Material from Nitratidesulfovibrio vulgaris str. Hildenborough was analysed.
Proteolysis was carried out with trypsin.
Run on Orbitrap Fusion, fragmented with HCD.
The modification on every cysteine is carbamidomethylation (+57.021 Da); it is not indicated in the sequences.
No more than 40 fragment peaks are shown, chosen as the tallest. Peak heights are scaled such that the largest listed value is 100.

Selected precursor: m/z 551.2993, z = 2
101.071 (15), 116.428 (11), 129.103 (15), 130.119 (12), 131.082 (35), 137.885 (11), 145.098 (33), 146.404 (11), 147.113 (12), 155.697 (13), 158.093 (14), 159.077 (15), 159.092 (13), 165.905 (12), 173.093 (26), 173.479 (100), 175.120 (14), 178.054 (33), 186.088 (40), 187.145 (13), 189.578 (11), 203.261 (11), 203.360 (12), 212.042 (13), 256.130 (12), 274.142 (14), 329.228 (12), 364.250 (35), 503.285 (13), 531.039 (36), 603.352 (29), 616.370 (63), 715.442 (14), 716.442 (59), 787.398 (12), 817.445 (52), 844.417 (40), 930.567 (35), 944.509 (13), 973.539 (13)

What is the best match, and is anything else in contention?
SANNVLEGAVK (0.99)

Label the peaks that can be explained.
  129.103 y1-H2O
  131.082 a2
  147.113 y1
  159.077 b2
  503.285 y5
  616.370 y6
  715.442 y7

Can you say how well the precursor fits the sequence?
The theoretical m/z is 551.2986, which gives an error of +1.3 ppm.

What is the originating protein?
Uncharacterized protein (DVU_1826, Q72B13), residues 2 to 12.

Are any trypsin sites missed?
Missed sites: 0.